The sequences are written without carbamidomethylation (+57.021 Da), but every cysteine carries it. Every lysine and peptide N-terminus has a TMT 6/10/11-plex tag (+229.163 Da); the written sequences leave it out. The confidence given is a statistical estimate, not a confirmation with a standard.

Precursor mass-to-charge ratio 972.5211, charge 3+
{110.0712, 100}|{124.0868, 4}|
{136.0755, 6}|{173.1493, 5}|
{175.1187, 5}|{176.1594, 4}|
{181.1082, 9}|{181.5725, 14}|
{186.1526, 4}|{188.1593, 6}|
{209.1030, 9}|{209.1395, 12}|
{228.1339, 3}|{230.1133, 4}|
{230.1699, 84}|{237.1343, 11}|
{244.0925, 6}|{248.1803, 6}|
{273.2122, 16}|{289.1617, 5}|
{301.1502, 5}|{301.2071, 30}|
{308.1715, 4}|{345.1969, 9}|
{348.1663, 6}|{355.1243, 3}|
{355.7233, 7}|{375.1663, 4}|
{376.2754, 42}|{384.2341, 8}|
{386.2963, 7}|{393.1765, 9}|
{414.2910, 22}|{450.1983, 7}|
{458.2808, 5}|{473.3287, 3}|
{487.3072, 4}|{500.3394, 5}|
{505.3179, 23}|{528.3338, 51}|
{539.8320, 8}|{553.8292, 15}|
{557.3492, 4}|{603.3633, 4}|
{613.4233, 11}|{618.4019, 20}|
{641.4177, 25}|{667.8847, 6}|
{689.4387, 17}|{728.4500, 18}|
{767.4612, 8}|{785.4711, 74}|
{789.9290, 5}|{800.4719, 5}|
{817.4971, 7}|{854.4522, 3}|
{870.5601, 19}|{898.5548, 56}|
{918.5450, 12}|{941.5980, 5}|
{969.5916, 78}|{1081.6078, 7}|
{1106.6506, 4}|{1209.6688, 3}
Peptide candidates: {"AINISGLAHVENEEQYTQALEK": 0.99}
PTMs: only the fixed ones
Formula: C122[13C]8H209N31[15N]2O42
Calculated mass: 2914.5442 Da
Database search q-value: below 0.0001
From protein: Arf-GAP with SH3 domain, ANK repeat and PH domain-containing protein 2 (Asap2, Q7SIG6)
Location: 60-81
Species: Mus musculus
Residues whose order the peaks leave open: N12-E14
Fragment annotation:
{110.0712, 100} <imm H>|{124.0868, 4} <n/a>|
{136.0755, 6} <imm Y>|{173.1493, 5} <n/a>|
{175.1187, 5} <n/a>|{176.1594, 4} <n/a>|
{181.1082, 9} <int. AH-CO>|{181.5725, 14} <n/a>|
{186.1526, 4} <n/a>|{188.1593, 6} <n/a>|
{209.1030, 9} <int. AH>|{209.1395, 12} <int. HV-CO>|
{228.1339, 3} <int. IN>|{230.1133, 4} <int. TQ>|
{230.1699, 84} <cleaved tag>|{237.1343, 11} <int. HV>|
{244.0925, 6} <int. EN>|{248.1803, 6} <n/a>|
{273.2122, 16} <a1>|{289.1617, 5} <n/a>|
{301.1502, 5} <int. TQA>|{301.2071, 30} <b1>|
{308.1715, 4} <int. AHV>|{345.1969, 9} <n/a>|
{348.1663, 6} <n/a>|{355.1243, 3} <n/a>|
{355.7233, 7} <n/a>|{375.1663, 4} <int. QYT-H2O>|
{376.2754, 42} <y1>|{384.2341, 8} <n/a>|
{386.2963, 7} <a2>|{393.1765, 9} <int. QYT>|
{414.2910, 22} <b2>|{450.1983, 7} <n/a>|
{458.2808, 5} <n/a>|{473.3287, 3} <n/a>|
{487.3072, 4} <y2-H2O>|{500.3394, 5} <a3>|
{505.3179, 23} <y2>|{528.3338, 51} <b3>|
{539.8320, 8} <n/a>|{553.8292, 15} <b9²⁺>|
{557.3492, 4} <n/a>|{603.3633, 4} <b10²⁺>|
{613.4233, 11} <a4>|{618.4019, 20} <y3>|
{641.4177, 25} <b4>|{667.8847, 6} <b11²⁺>|
{689.4387, 17} <y4>|{728.4500, 18} <b5>|
{767.4612, 8} <b6-H2O>|{785.4711, 74} <b6>|
{789.9290, 5} <n/a>|{800.4719, 5} <y5-NH3>|
{817.4971, 7} <y5>|{854.4522, 3} <n/a>|
{870.5601, 19} <a7>|{898.5548, 56} <b7>|
{918.5450, 12} <y6>|{941.5980, 5} <a8>|
{969.5916, 78} <b8>|{1081.6078, 7} <y7>|
{1106.6506, 4} <b9>|{1209.6688, 3} <y8>

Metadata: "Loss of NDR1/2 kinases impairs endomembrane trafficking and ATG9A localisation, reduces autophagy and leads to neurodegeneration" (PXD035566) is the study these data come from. The material is from Mus musculus. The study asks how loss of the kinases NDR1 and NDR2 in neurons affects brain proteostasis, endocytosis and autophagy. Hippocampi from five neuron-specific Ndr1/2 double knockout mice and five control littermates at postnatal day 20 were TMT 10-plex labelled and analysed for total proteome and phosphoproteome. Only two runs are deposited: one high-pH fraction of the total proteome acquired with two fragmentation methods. Sample details: strain: C57BL/6J background; material: hippocampus; time: postnatal day 20; extract: total proteome (phospho-enrichment flow-through), high-pH reversed-phase fraction; tmt mix: 5 control and 5 Ndr1/2 double knockout hippocampi; fraction: high-pH fraction 4. Proteolysis: trypsin. Fragment spectra were generated by HCD and measured on Orbitrap Eclipse.